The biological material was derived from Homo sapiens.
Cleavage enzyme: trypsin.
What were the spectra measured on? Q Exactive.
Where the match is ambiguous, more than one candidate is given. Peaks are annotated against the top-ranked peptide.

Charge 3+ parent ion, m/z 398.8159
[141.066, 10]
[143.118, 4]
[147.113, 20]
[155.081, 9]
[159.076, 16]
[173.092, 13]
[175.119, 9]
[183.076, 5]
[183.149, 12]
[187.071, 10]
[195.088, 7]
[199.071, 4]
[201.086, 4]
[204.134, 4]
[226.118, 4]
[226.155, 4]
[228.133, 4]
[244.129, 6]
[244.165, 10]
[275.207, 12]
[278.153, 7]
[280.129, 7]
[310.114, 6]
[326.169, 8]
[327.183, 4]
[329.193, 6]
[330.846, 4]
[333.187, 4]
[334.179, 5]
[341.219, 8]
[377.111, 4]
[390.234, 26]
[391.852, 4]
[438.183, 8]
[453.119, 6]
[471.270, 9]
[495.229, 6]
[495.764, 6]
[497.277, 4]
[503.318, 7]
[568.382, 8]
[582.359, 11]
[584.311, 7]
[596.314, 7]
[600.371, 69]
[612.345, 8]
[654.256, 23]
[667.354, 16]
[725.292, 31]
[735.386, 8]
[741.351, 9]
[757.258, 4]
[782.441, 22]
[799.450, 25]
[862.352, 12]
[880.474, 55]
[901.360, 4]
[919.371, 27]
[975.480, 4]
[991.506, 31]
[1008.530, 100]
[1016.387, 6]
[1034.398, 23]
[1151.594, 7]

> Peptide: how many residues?
10 residues in total.

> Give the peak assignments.
147.11: y1, 278.15: y2, 438.18: y3, 654.26: y5, 725.29: y6, 862.35: y7, 919.37: y8, 1034.40: y9, 757.26: b7, 901.36: y8-H2O, 1016.39: y9-H2O, 453.12: b4-NH3, 310.11: int N(deam)GH, 377.11: int SEC(cam)

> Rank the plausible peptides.
C(cam)N(deam)GHASEC(cam)MK
ID confidence: 99%

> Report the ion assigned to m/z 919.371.
m/z 919.371 is labelled y8, which refers to the last 8 residues (GHASECMK), charge 1+.